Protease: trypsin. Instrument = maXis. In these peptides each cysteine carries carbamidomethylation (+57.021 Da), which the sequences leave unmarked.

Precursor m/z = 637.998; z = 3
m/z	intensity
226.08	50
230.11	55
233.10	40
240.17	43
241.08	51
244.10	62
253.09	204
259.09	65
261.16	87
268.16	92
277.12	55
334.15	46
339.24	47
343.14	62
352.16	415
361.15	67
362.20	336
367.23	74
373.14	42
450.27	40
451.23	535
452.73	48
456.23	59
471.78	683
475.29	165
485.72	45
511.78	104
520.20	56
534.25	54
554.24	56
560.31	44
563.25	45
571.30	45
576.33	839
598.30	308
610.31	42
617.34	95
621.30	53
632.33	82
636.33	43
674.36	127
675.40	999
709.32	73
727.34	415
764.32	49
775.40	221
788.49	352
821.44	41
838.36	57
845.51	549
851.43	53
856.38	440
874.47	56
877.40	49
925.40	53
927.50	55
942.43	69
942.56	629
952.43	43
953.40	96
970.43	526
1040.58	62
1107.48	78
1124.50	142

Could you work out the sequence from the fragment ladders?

Since the precursor at m/z 637.998 has charge 3+, its neutral mass is 1910.972 Da.

Reading the y ions from the C-terminus, with water plus a proton (19.018) as the start:
y(n) 261.16: +242.14 = a gap that fits E + L/I, or K + N (order open)
y(n) 362.20: +101.04 = T
y(n) 475.29: +113.09 = L/I
y(n) 576.33: +101.04 = T
y(n) 675.40: +99.07 = V
y(n) 788.49: +113.09 = L/I
y(n) 845.51: +57.02 = G
y(n) 942.56: +97.05 = P
Subtracting the last y ion from MH+: 969.42 = a gap that this step does not resolve

b ions read from the N-terminal end; the starting point is a proton (1.007):
b2 253.09: +252.08 = a gap that fits D + H (order open)
b3 352.16: +99.07 = V
b4 451.23: +99.07 = V
b5 598.30: +147.07 = F
b6 727.34: +129.04 = E
b7 856.38: +129.04 = E
b8 970.43: +114.05 = N
b10 1124.50: +154.07 = a gap that fits G + P (order open)

Combined: <gap 252.08>VVFEENPGLVTLT<gap 242.14>. These steps give only the mass of each gap. Leu and Ile weigh the same, so both are written L.

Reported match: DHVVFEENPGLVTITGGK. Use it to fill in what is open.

Gap 252.08 -> DH (252.086)
Gap 242.14 -> GGK (242.138)
Whole peptide: calculated 1910.974 Da, measured 1910.972.

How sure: 99%
Labelled peaks: 261.16 is y3, 362.20 is y4, 475.29 is y5, 576.33 is y6, 675.40 is y7, 788.49 is y8, 845.51 is y9, 942.56 is y10, 471.78 is y10++, 253.09 is b2, 352.16 is b3, 451.23 is b4, 598.30 is b5, 727.34 is b6, 856.38 is b7, 970.43 is b8, 485.72 is b8++, 534.25 is b9++, 1124.50 is b10, 821.44 is y16-H2O++, 334.15 is b3-H2O, 838.36 is b7-H2O, 953.40 is b8-NH3, 1107.48 is b10-NH3, 554.24 is b10-NH3++, 942.43 is a8, 632.33 is precursor-NH3+++, 268.16 is internal PGL, 277.12 is internal FE, 367.23 is internal PGLV, 373.14 is internal EEN, 520.20 is internal FEEN